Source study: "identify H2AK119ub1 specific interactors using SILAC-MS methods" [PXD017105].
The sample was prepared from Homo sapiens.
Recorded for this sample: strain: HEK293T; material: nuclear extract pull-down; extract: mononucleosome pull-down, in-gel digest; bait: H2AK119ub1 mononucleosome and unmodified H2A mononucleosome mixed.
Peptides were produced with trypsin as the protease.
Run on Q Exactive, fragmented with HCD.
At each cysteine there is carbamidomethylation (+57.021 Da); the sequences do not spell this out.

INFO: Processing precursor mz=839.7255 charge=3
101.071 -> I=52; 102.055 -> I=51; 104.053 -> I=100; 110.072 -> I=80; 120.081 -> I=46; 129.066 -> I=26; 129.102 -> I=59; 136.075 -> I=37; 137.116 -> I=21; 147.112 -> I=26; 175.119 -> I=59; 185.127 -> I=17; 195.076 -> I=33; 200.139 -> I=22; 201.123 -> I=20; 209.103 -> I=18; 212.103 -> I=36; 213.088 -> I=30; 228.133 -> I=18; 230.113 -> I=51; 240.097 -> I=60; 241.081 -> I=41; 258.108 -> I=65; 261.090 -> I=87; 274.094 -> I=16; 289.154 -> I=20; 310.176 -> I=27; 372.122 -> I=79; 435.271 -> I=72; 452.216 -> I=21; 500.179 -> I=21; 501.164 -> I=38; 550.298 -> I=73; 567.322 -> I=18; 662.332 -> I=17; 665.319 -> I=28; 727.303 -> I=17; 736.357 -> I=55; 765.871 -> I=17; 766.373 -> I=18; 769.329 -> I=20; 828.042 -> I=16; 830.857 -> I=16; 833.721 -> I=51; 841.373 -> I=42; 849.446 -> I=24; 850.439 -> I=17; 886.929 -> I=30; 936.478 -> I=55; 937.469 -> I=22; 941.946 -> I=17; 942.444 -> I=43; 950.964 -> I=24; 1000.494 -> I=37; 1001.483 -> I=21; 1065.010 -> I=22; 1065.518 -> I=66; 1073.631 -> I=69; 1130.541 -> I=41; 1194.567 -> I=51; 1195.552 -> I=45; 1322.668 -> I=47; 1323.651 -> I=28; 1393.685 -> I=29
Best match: QEMEVQNQHAKEESLADDLFR - firm, 99%
Molecular formula: C105H165N31O39S
Intensity explained: 72%
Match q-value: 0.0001
From protein: Nibrin (NBN, O60934)
Residues: 725-745
Organism: Homo sapiens
Peak assignments:
101.071 -> I=52 (a1); 102.055 -> I=51 (immonium E); 104.053 -> I=100 (immonium M); 110.072 -> I=80 (immonium H); 120.081 -> I=46 (immonium F); 129.066 -> I=26 (n/a); 129.102 -> I=59 (n/a); 136.075 -> I=37 (n/a); 137.116 -> I=21 (n/a); 147.112 -> I=26 (n/a); 175.119 -> I=59 (y1); 185.127 -> I=17 (int(LA)); 195.076 -> I=33 (n/a); 200.139 -> I=22 (int(AK)); 201.123 -> I=20 (int(SL)); 209.103 -> I=18 (int(HA)); 212.103 -> I=36 (n/a); 213.088 -> I=30 (n/a); 228.133 -> I=18 (int(VQ)); 230.113 -> I=51 (a2); 240.097 -> I=60 (b2-H2O); 241.081 -> I=41 (b2-NH3); 258.108 -> I=65 (b2); 261.090 -> I=87 (int(EM)); 274.094 -> I=16 (n/a); 289.154 -> I=20 (n/a); 310.176 -> I=27 (n/a); 372.122 -> I=79 (b3-NH3); 435.271 -> I=72 (y3); 452.216 -> I=21 (n/a); 500.179 -> I=21 (b4-H2O); 501.164 -> I=38 (b4-NH3); 550.298 -> I=73 (y4); 567.322 -> I=18 (n/a); 662.332 -> I=17 (n/a); 665.319 -> I=28 (y5); 727.303 -> I=17 (b6-H2O); 736.357 -> I=55 (y6); 765.871 -> I=17 (y13^2); 766.373 -> I=18 (y13^2 iso1); 769.329 -> I=20 (n/a); 828.042 -> I=16 (n/a); 830.857 -> I=16 (n/a); 833.721 -> I=51 (precursor-H2O^3); 841.373 -> I=42 (n/a); 849.446 -> I=24 (y7); 850.439 -> I=17 (n/a); 886.929 -> I=30 (y15^2); 936.478 -> I=55 (y8); 937.469 -> I=22 (n/a); 941.946 -> I=17 (y16-H2O^2); 942.444 -> I=43 (y16-NH3^2); 950.964 -> I=24 (y16^2); 1000.494 -> I=37 (y17^2); 1001.483 -> I=21 (n/a); 1065.010 -> I=22 (y18^2); 1065.518 -> I=66 (y9); 1073.631 -> I=69 (n/a); 1130.541 -> I=41 (y19^2); 1194.567 -> I=51 (y10); 1195.552 -> I=45 (n/a); 1322.668 -> I=47 (y11); 1323.651 -> I=28 (n/a); 1393.685 -> I=29 (y12)